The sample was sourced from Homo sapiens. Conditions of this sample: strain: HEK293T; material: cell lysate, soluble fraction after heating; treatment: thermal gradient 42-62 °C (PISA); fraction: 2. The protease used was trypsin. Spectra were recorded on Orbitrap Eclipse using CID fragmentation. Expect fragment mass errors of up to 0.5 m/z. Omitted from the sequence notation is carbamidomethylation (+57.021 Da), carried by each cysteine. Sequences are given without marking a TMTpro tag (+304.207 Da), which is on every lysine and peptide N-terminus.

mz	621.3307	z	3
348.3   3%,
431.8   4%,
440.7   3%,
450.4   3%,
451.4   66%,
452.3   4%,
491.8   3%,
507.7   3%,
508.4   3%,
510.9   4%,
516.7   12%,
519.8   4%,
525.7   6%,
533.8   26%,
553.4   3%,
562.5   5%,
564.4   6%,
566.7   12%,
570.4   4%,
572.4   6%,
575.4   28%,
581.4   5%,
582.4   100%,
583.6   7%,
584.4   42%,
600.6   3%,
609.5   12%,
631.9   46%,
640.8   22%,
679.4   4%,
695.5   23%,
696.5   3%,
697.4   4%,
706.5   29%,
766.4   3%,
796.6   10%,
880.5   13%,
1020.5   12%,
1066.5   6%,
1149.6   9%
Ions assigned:
y2 582.4
y1 451.4
b8-H2O(2+) 631.9
b7(2+) 584.4
b9(2+) or y9-H2O(2+) 706.5
b7-H2O(2+) 575.4
b6(2+) 533.8
y3 695.5
b8(2+) 640.8
b5 880.5
y4 796.6
b7-H2O 1149.6
y2+i 583.6
b6 1066.5
b5-H2O(2+) 431.8
y1+i 452.3
b9-H2O(2+) 697.4
b3 679.4
y3+i 696.5
y5(2+) 491.8
y3(2+) 348.3
b5(2+) 440.7
b4 766.4
Matches:
1) QMDSNWTLMK: 0.99
PTMs: only the fixed ones
Calculated monoisotopic mass: 1860.9723 Da
Mass error: -1.1 ppm
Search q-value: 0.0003
Protein: Xaa-Pro aminopeptidase 1 (XPNPEP1, Q9NQW7)
Protein positions: 85-94
Species: Homo sapiens
Order not fixed by the main ion series: Q1-D3